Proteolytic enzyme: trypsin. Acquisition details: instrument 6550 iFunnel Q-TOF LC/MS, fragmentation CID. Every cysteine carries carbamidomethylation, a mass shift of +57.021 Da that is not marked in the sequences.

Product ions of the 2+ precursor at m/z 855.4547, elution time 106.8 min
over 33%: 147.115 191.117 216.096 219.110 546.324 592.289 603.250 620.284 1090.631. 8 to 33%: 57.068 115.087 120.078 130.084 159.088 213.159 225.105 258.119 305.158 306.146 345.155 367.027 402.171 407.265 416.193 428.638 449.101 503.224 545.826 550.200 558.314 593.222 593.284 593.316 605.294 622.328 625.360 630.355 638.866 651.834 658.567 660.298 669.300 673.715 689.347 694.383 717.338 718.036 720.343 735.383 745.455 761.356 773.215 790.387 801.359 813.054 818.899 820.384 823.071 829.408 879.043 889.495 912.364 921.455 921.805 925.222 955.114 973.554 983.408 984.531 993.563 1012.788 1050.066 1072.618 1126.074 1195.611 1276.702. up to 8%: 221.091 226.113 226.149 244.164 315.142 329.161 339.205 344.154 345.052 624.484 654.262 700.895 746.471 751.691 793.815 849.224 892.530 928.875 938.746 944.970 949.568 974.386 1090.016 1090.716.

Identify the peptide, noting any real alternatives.
AFSQWPTFPQIFIK, 99%

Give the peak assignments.
1090.631 -> y9 | 191.117 -> a2 | 219.110 -> b2 | 620.284 -> b5 | 603.250 -> b5-NH3 | 592.289 -> a5 | 147.115 -> y1 | 1276.702 -> y10 | 630.355 -> y10-NH3++ | 638.866 -> y10++ | 993.563 -> y8 | 694.383 -> y11-NH3++ | 1072.618 -> y9-H2O | 306.146 -> b3 | 407.265 -> y3 | 130.084 -> y1-NH3 | 745.455 -> y6 | 545.826 -> y9++ | 717.338 -> b6 | 801.359 -> b7-NH3 | 416.193 -> b4-H2O | 339.205 -> int PQI | 892.530 -> y7